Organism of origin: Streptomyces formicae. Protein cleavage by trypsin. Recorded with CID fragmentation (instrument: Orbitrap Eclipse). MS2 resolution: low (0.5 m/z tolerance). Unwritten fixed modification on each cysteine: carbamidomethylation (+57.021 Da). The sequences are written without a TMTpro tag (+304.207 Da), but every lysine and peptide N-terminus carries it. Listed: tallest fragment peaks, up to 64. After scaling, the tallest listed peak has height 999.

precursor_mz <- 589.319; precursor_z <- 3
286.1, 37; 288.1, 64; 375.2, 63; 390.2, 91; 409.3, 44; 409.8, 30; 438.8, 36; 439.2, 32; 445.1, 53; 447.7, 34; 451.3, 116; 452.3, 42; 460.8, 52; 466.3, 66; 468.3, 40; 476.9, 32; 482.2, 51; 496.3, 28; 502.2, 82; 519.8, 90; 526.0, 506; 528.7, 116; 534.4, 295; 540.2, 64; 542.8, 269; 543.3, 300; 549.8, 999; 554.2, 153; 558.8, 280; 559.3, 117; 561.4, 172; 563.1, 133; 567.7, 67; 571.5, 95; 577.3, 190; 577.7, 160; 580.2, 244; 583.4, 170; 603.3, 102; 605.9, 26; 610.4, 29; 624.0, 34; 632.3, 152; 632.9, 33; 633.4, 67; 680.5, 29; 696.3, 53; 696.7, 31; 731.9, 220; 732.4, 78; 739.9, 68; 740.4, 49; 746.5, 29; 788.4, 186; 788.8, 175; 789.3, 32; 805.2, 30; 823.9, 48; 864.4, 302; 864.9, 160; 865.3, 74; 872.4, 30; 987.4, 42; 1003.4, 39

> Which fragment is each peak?
mz,ion
288.1,y2
375.2,y3
460.8,b6^2
502.2,b7-18^2
534.4,b2
543.3,y4-18
561.4,y4
583.4,precursor-18^3
603.3,b9^2
632.3,y5

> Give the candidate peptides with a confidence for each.
  NDVTDATIAWSLR [secure]

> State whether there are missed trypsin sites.
Missed sites: 0.

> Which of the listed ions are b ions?
b2, b6 and b9.

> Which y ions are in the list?
y2, y3, y4 and y5.